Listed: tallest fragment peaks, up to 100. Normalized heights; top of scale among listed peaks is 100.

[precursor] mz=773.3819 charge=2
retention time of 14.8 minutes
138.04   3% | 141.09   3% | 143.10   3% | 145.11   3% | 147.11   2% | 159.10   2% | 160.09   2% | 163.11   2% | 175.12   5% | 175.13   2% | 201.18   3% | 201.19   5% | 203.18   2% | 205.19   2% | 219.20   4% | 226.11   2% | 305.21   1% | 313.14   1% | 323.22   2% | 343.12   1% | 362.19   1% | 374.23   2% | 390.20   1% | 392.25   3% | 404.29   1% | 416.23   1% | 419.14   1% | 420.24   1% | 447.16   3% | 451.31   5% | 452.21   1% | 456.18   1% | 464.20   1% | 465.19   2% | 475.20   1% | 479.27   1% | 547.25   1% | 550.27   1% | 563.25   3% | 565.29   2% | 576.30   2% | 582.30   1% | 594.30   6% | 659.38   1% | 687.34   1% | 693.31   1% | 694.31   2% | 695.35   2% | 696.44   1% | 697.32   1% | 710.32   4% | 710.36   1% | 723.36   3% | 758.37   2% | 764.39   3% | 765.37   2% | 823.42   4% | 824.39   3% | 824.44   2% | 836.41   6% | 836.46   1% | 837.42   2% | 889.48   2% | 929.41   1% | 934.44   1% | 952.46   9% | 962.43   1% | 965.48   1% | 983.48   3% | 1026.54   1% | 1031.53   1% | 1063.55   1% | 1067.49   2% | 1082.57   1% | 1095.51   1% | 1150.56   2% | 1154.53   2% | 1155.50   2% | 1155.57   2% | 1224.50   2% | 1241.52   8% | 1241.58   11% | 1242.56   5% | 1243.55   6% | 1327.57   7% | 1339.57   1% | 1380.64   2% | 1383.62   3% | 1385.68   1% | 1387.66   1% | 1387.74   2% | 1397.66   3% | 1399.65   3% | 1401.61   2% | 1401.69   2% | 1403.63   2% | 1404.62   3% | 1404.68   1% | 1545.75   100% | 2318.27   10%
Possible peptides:
1) (+304.21)-SSDEIFVC(+57.02)ER, probability 0.99
Elemental formula: C58[13C]7H104N17[15N]O23S
Theoretical neutral mass: 1544.7448 Da
Share of listed intensity explained: 45%
Bond coverage: 8 of 9
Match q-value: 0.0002
Observed mass: 1544.749 Da
Order taken from the database: C8-E9
Matched peaks:
ion	m/z
y1 +R	175.12
y3 +C(+57.02)E	464.20
y4 +V	563.25
y5 +F	710.32
y6 +I	823.42
y7 +E	952.46
y8 +D	1067.49
y9 +S	1154.53
b1 +(+304.21)-S	392.25
b2 +S	479.27
b3 +D	594.30
b6 +EIF	983.48
b7 +V	1082.57
y3-NH3	447.16
y5-NH3	693.31
y7-H2O	934.44
b3-H2O	576.30
b6-H2O	965.48
p-H2O^2+	764.39
p	1545.75

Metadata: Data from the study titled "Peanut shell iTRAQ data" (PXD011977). Sample species: Arachis hypogaea. Digestion protease: trypsin. Mass spectrometer: TripleTOF 5600.